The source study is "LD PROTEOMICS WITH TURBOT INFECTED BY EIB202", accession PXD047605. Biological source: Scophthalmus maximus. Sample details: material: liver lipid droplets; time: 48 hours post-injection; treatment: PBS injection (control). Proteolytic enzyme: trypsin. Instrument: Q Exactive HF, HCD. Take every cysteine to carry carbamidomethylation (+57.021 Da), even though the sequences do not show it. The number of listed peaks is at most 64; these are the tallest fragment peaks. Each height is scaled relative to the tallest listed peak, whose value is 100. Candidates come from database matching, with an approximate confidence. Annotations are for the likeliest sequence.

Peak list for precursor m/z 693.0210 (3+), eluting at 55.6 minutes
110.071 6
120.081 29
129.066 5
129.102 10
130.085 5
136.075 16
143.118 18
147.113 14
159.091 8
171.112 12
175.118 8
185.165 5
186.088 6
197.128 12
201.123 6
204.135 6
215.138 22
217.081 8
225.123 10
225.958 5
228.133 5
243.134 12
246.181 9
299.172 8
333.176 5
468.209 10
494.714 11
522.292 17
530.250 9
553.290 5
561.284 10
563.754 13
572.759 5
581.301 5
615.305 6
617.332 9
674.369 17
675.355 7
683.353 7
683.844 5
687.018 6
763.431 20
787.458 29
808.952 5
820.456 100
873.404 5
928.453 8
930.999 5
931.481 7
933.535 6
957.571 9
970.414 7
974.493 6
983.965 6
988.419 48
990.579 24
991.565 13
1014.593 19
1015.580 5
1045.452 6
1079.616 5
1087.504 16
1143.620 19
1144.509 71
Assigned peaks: 820.456 y8, 1144.509 b10, 988.419 b8, 120.081 Imm-F, 763.431 y7, 143.118 int(GL-CO), 522.292 y4, 1087.504 b9, 147.113 y1, 563.754 b10-H2O(2+), 171.112 int(GL), 494.714 b8(2+), 129.102 y1-H2O, 246.181 y2, 217.081 b2, 299.172 int(GLGA), 970.414 b8-H2O, 933.535 y9, 615.305 b5, 687.018 precursor-H2O(3+), 186.088 int(GAG), 228.133 int(GLG), 873.404 b7, 572.759 b10(2+), 130.085 y1-NH3, 129.066 int(GA), 930.999 y17(2+)
Suggested sequence: TDELREEDVGLGAGLFEVK
Estimated probability: 99%
PTMs: none
Elemental formula: C90H145N23O33
Calculated mass: 2076.0375 Da
Mass error: +1.8 ppm
Matched intensity: 56%
Bond coverage: 11 of 18
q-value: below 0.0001
Neutral mass: 2076.041 Da
Residues the ladder does not order: T1-D2, E3-R5, A13-L15, F16-E17
Probably co-isolated: ELEGGILLEVEGK, 2+, precursor 693.38. Ions: 204.135 y2, 243.134 b2, 333.176 y3, 561.284 y5, 674.369 y6, 787.458 y7, 1143.620 y11